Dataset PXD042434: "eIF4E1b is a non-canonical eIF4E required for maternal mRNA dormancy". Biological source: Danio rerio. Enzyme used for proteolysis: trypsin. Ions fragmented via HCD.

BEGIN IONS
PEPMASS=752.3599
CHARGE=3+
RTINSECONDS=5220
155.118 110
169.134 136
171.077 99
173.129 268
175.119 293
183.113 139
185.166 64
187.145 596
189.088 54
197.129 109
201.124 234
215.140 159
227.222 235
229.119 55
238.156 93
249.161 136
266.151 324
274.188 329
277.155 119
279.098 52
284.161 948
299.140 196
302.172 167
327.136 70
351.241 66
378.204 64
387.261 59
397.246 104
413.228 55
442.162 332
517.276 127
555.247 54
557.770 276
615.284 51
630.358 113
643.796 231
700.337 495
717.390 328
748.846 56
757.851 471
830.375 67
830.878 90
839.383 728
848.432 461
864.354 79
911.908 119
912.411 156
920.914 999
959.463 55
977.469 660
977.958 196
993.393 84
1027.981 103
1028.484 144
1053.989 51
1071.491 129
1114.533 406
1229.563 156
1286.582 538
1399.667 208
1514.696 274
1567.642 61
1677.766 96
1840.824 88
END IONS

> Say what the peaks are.
y1 +R (175.119), y2 +V (274.188), y4 +NE (517.276), y5 +L (630.358), y6 +S (717.390), y7 +M (848.432), y8 +E (977.469), y9 +H (1114.533), y9^2+ (557.770), y10 +D (1229.563), y10^2+ (615.284), y11 +G (1286.582), y11^2+ (643.796), y12 +L (1399.667), y12^2+ (700.337), y13 +D (1514.696), y13^2+ (757.851), y14 +Y (1677.766), y14^2+ (839.383), y15 +Y (1840.824), y15^2+ (920.914), y17^2+ +TI (1027.981), y18^2+ +S (1071.491), b2 +LS (201.124), b3 +T (302.172), y8-H2O (959.463), y13-H2O^2+ (748.846), y14-H2O^2+ (830.375), y15-H2O^2+ (911.908), b2-H2O (183.113), b3-H2O (284.161), b4-H2O (397.246), a2 (173.129), internal-ST-H2O (171.077), internal-TI-CO (187.145), internal-ST (189.088), internal-TI-H2O (197.129), internal-TI (215.140), internal-DL (229.119), internal-IY-CO (249.161), internal-IY (277.155), internal-YD (279.098), internal-YY-CO (299.140), internal-YY (327.136), internal-TIY (378.204), internal-YYD (442.162), internal-IYYD (555.247), y14-H2O^2+ isotope (830.878), y15-H2O^2+ isotope (912.411), y17^2+ isotope (1028.484)

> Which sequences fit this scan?
LSTIYYDLGDHEMSLNEVR
How sure: 99%
Also possible: none